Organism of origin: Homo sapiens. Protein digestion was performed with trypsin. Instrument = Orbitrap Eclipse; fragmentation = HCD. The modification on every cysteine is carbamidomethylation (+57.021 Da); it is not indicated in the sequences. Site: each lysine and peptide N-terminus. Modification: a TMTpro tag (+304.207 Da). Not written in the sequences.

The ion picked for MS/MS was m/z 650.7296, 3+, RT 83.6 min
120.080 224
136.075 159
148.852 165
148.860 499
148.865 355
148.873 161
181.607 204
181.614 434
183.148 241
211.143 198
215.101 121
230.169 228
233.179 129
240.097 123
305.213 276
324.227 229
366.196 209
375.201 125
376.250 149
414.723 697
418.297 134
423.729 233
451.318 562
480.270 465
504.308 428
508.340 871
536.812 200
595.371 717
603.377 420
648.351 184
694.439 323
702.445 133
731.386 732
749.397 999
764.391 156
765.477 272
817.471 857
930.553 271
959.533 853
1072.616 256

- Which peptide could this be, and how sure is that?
  DDLTPLLLAVSGK
Conf.: 0.99
Alternative assignments: n/a

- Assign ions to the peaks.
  {"451.32": "y1", "508.34": "y2", "595.37": "y3", "694.44": "y4", "765.48": "y5", "648.35": "b3", "749.40": "b4", "959.53": "b6", "1072.62": "b7", "731.39": "b4-H2O", "183.15": "PL-CO internal", "211.14": "PL internal", "324.23": "PLL internal", "305.21": "tag ion"}

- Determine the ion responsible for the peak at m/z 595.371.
  For m/z 595.371, the assignment is y3: the last 3 residues (SGK), charge 1+.

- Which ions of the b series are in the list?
  b3, b4, b6 and b7.

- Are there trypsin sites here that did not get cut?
  None present.